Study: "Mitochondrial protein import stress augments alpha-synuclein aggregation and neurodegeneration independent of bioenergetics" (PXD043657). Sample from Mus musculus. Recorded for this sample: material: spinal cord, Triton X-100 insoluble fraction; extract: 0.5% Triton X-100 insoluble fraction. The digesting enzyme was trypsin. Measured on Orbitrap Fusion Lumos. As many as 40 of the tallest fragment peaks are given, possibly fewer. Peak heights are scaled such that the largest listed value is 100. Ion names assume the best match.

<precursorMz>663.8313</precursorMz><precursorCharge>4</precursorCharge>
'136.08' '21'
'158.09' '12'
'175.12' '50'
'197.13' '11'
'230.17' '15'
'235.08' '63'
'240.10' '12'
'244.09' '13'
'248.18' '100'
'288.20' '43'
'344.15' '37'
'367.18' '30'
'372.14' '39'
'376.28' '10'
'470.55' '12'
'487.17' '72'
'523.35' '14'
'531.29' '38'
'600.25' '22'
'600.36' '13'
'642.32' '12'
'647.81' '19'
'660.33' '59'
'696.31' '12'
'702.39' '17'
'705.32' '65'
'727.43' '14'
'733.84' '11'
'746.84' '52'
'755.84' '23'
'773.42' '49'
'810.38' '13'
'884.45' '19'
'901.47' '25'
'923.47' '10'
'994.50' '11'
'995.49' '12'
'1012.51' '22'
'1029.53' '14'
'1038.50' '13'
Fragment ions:
m/z 175.12: y(1) +R
m/z 288.20: y(2) +L
m/z 531.29: y(4) +NE
m/z 660.33: y(5) +E
m/z 773.42: y(6) +L
m/z 901.47: y(7) +Q
m/z 1029.53: y(8) +Q
m/z 367.18: b(4) 2+
m/z 647.81: b(9) 2+
m/z 705.32: b(10) 2+ +D
m/z 470.55: b(10) 3+
m/z 755.84: b(11) 2+ +T
m/z 158.09: y(1)-NH3
m/z 642.32: y(5)-H2O
m/z 884.45: y(7)-NH3
m/z 1012.51: y(8)-NH3
m/z 696.31: b(10)-H2O 2+
m/z 746.84: b(11)-H2O 2+
m/z 244.09: int EN
m/z 136.08: imm(Y)
m/z 230.17: tag ion
First choice: (+229.16)-HNHDLSSYQ(-17.03)DTIQQLENELR
Chance of being right: 0.65
Also possible: -
Neutral mass: 2651.296 Da